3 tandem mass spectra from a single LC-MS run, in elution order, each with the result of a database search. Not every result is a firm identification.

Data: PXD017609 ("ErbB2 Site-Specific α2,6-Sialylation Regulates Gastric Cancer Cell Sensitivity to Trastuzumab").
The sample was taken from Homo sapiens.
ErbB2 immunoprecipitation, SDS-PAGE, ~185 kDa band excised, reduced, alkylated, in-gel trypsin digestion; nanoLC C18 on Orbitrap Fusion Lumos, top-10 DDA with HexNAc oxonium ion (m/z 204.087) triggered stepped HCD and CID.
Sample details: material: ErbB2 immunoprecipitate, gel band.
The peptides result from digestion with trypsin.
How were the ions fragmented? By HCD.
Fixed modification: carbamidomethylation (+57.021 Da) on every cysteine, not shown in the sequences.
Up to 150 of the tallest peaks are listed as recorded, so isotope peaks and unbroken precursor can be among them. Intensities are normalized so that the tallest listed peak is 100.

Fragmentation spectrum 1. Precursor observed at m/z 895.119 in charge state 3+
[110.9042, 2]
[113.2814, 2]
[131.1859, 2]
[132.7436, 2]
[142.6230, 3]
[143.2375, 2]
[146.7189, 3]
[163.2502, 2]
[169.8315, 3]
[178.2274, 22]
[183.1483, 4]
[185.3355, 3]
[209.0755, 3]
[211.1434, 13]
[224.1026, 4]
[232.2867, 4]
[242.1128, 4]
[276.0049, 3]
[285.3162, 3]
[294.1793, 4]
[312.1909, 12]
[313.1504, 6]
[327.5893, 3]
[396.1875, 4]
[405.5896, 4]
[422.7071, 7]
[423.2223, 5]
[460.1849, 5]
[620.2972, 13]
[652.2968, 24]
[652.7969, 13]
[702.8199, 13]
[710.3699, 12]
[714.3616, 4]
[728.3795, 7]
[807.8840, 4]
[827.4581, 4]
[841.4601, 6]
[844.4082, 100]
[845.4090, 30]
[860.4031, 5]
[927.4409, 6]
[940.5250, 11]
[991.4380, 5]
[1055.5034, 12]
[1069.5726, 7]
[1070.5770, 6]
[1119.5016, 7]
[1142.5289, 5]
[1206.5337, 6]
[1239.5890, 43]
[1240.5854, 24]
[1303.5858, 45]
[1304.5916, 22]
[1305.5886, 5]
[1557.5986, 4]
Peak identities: y7 (844.4082), y12 (1303.5858), y12-CH4SO (1239.5890), y7 iso1 (845.4090), y12++ (652.2968), y12-CH4SO iso1 (1240.5854), y12 iso1 (1304.5916), y12++ iso1 (652.7969), y12-CH4SO++ (620.2972), PL internal (211.1434), y13++ (702.8199), b6-H2O (710.3699), PLT internal (312.1909), y10-CH4SO (1055.5034), b8 (940.5250), b6 (728.3795), b9 (1069.5726), y10 (1119.5016), y7++ (422.7071), PSGA internal (313.1504), b7 (841.4601), y11 (1206.5337), b9 iso1 (1070.5770), y8-CH4SO (927.4409), y11-CH4SO (1142.5289), y12 iso2 (1305.5886), y8 (991.4380), PSGAM(+15.99) internal (460.1849), PL-CO internal (183.1483), PSG internal (242.1128), y15++ (807.8840), PSG-H2O internal (224.1026), PLT-H2O internal (294.1793)
Suggested sequence: LLQE(+14.02)TELVEPLTPSGAM(+15.99)PNQAQMR 20%; LLQETE(+14.02)LVEPLTPSGAM(+15.99)PNQAQMR 20%
The fragments leave the site open.

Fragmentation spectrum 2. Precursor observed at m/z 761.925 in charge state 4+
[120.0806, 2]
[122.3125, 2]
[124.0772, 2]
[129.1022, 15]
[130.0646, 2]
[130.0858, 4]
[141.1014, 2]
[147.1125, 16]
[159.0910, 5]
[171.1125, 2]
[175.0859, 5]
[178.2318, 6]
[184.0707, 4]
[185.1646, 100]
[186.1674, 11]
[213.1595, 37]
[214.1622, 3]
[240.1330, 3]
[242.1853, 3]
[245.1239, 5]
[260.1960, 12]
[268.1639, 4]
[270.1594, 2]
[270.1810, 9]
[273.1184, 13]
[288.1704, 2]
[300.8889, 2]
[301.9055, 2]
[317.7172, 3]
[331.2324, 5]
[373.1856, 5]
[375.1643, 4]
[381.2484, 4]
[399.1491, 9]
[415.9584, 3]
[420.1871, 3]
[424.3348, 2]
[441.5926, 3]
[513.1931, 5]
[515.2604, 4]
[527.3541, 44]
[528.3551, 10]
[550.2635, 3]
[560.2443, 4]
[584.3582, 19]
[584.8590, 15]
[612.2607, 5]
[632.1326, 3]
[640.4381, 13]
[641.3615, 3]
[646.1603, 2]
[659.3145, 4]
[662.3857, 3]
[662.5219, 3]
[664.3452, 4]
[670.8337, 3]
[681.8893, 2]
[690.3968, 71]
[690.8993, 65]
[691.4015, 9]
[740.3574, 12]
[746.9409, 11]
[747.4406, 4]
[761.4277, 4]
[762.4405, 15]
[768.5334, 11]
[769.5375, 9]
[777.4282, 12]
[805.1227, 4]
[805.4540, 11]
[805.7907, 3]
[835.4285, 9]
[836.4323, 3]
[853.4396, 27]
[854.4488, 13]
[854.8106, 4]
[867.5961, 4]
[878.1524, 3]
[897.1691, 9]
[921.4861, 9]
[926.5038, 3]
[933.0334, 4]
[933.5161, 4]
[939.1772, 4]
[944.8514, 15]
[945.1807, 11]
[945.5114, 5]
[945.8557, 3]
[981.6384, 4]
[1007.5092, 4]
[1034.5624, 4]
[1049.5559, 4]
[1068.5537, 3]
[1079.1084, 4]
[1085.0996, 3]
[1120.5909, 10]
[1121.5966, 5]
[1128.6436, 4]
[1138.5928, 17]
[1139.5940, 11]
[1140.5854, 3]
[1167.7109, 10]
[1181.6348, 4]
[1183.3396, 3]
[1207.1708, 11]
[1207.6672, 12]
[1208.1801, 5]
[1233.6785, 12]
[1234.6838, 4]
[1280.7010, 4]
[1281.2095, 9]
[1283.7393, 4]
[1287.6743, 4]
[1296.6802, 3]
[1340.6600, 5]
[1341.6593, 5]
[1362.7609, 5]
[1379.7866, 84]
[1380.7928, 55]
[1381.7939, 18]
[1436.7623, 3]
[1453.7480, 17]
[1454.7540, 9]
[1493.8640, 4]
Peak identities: a2 (185.1646), y13 (1379.7866), y13++ (690.3968), y13++ iso1 (690.8993), y13 iso1 (1380.7928), y5 (527.3541), b2 (213.1595), y11++ (584.3582), y13 iso2 (1381.7939), y1 (147.1125), y27+++ (944.8514), y1-H2O (129.1022), y11++ iso1 (584.8590), y6 (640.4381), GSGA internal (273.1184), y22++ iso1 (1207.6672), y2 (260.1960), y7 (768.5334), a2 iso1 (186.1674), y22++ (1207.1708), y22+++ iso1 (805.4540), y14++ (746.9409), y27+++ iso1 (945.1807), y11 (1167.7109), y5 iso1 (528.3551), PDGE internal (399.1491), y7 iso1 (769.5375), y13++ iso2 (691.4015), y23++ iso1 (1281.2095), b3 (270.1810), y3 (331.2324), PDGENV internal (612.2607), GIW(+15.99) internal (373.1856), y13-NH3 (1362.7609), PDGEN internal (513.1931), immonium W (159.0910), y27+++ iso2 (945.5114), y1-NH3 (130.0858), PVA internal (268.1639), y14++ iso1 (747.4406), y22+++ (805.1227), y17++ (933.0334), y8 (867.5961), IPVA internal (381.2484), y9 (981.6384), y23++ (1280.7010), b2 iso1 (214.1622), a3 (242.1853), y22+++ iso2 (805.7907), y13-NH3++ (681.8893), LG internal (171.1125), immonium F (120.0806)
Suggested sequence: VLGSGAFGTVYKGIW(+15.99)IPDGENVKIPVAIK 70%

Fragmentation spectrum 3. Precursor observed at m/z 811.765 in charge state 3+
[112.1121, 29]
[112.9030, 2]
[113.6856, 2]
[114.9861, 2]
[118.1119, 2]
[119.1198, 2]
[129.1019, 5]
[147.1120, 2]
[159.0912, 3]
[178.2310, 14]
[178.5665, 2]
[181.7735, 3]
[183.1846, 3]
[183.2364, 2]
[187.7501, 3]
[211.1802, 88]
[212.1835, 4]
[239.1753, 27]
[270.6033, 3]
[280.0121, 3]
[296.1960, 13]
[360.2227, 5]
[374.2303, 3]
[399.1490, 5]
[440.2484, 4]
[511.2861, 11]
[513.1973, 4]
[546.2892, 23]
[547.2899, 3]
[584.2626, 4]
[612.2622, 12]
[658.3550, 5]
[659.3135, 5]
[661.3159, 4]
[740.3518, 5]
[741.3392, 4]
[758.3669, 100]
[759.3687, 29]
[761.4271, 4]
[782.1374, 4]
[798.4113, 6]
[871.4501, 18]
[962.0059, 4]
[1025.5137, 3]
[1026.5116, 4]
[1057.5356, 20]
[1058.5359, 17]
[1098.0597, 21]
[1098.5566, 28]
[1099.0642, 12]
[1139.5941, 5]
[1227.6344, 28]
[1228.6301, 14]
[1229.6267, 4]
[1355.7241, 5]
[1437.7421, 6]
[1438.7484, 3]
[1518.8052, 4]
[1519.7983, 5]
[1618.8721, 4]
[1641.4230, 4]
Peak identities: y7 (758.3669), a2 (211.1802), y7 iso1 (759.3687), y21++ iso1 (1098.5566), y11 (1227.6344), b2 (239.1753), y5 (546.2892), y21++ (1098.0597), y9 (1057.5356), y8 (871.4501), y9 iso1 (1058.5359), y11 iso1 (1228.6301), b3 (296.1960), PDGENV internal (612.2622), y21++ iso2 (1099.0642), b6 (511.2861), b9-H2O (798.4113), y1-H2O (129.1019), y3 (360.2227), y12 (1355.7241), y13 iso1 (1519.7983), b7 (658.3550), y7-H2O (740.3518), PDGE internal (399.1490), b5 (440.2484), y13 (1518.8052), y6 (661.3159), y11 iso2 (1229.6267), PDGEN internal (513.1973), y7-NH3 (741.3392), a2 iso1 (212.1835), y17++ (962.0059), y5 iso1 (547.2899), immonium W (159.0912), y1 (147.1120)
Suggested sequence: (+26.02)-VLGSGAFGTVYKGIWIPDGENVK 85%
Protein match: Receptor tyrosine-protein kinase erbB-2 (ERBB2, P04626) | Organism: Homo sapiens | Residues whose order the peaks leave open: V1-L2, S4-G5, G8-V10, G13-I14, G19-E20, N21-V22